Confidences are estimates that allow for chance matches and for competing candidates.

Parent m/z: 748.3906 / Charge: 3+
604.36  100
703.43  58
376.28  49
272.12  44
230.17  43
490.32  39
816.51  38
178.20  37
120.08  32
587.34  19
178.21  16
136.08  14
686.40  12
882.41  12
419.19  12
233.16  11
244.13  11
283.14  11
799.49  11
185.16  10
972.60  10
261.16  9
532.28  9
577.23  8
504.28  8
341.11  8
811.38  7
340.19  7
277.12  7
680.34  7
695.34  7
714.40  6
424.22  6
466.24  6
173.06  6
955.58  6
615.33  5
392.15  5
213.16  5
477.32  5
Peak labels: 376.28 -> y1 +K(tmt), 490.32 -> y2 +N, 604.36 -> y3 +N, 703.43 -> y4 +V, 816.51 -> y5 +I, 972.60 -> y7 +GV, 173.06 -> b2 +DG, 272.12 -> b3 +V, 419.19 -> b4 +F, 532.28 -> b5 +L, 695.34 -> b6 +Y, 587.34 -> y3-NH3, 686.40 -> y4-NH3, 799.49 -> y5-NH3, 955.58 -> y7-NH3, 244.13 -> a3, 504.28 -> a5, 185.16 -> int VI-CO, 213.16 -> int VI, 233.16 -> int FL-CO, 261.16 -> int FL, 277.12 -> int FE, 392.15 -> int FED, 424.22 -> int FLY, 120.08 -> imm. F, 136.08 -> imm. Y, 230.17 -> tag ion
ID: DGVFLYFEDNAGVIVNNK(tmt) 99%
Chemical formula: C100[13C]4H156N23[15N]O31
Calculated mass: 2242.1473 Da
Precursor error: +1.2 ppm
Share of listed intensity explained: 81%
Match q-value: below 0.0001
Protein match: Large ribosomal subunit protein uL14 (Rpl23, P62830)
Taxon: Mus musculus
Observed mass: 2242.150 Da

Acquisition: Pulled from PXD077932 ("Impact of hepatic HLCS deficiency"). The sample comes from Mus musculus. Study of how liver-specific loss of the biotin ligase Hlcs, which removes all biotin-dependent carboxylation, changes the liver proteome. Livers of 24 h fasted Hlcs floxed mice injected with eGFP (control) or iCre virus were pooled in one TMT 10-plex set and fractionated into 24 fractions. Sample details: run type: fraction series; material: liver; genotype: Hlcs floxed; time: 24 h fasted; tmt mix: eGFP-injected control and iCre-injected Hlcs liver knockout; fraction: 14. enzyme=trypsin. Instrument: Orbitrap Fusion Lumos; fragmentation: HCD.